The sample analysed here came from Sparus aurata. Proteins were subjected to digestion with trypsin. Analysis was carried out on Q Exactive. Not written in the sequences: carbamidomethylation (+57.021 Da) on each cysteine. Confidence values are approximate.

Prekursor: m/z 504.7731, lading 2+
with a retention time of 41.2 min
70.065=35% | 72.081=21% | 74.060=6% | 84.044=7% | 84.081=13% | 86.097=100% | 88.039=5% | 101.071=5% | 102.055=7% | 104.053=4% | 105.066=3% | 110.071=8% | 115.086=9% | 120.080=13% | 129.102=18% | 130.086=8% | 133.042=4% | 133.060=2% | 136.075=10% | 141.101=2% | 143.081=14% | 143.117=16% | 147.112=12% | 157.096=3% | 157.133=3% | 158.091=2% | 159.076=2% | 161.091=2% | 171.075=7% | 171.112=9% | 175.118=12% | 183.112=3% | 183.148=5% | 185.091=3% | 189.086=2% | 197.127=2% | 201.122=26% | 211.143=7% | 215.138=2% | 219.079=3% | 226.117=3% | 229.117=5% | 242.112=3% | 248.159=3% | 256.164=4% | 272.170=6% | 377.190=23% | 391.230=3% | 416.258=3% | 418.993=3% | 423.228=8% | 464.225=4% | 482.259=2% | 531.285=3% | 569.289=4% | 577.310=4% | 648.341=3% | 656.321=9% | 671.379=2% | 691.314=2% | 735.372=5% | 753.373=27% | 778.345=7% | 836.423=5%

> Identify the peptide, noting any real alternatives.
AALPSSSFTK (0.99)

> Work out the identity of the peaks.
70.065 -> P immonium | 74.060 -> T immonium | 84.081 -> K-NH3 immonium | 86.097 -> L/I immonium | 115.086 -> a2 | 120.080 -> F immonium | 129.102 -> y1-H2O | 130.086 -> y1-NH3 | 143.081 -> b2 | 147.112 -> y1 | 157.096 -> int(PS-CO) | 183.148 -> int(LP-CO) | 185.091 -> int(PS) | 211.143 -> int(LP) | 248.159 -> y2 | 256.164 -> b3 | 377.190 -> y7^2+ | 482.259 -> y4 | 569.289 -> y5 | 656.321 -> y6 | 753.373 -> y7
Looks chimeric with: DLSCDLQR (2+), giving 175.118 -> y1 | 229.117 -> b2 | 416.258 -> y3 | 531.285 -> y4 | 691.314 -> y5 | 778.345 -> y6